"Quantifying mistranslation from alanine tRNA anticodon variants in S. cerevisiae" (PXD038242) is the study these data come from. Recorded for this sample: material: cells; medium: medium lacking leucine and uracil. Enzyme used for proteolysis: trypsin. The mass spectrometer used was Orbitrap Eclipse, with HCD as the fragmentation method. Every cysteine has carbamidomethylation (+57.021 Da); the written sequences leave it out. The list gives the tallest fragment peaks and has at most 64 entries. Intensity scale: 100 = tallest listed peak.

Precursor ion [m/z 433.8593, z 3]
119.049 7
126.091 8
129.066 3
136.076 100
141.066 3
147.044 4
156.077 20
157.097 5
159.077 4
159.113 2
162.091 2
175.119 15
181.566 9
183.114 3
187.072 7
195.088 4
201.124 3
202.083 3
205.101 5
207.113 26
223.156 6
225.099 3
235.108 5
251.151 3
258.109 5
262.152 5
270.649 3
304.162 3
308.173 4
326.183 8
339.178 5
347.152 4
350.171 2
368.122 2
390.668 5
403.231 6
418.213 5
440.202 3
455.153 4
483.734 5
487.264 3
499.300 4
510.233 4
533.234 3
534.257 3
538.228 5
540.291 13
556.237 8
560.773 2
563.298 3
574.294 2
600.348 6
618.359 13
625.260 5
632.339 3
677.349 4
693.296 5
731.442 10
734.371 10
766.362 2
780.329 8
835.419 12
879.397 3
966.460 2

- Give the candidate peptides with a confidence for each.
  YAGEVSHDDK[Acetyl]H (near certain, 99%)

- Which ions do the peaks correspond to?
  156.077: y1 | 326.183: y2 | 556.237: y4 | 693.296: y5 | 347.152: y5^2 | 780.329: y6 | 390.668: y6^2 | 879.397: y7 | 440.202: y7^2 | 533.234: y9^2 | 235.108: b2 | 308.173: y2-18 | 538.228: y4-18 | 207.113: a2 | 129.066: internal AG | 159.077: internal GE-28 | 187.072: internal GE | 225.099: internal SH | 258.109: internal AGE | 368.122: internal HDD | 455.153: internal SHDD | 126.091: imm(K(ac)-17) | 136.076: imm(Y)

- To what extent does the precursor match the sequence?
  The theoretical m/z is 433.8582, which gives an error of +2.6 ppm.

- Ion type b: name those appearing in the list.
  b2.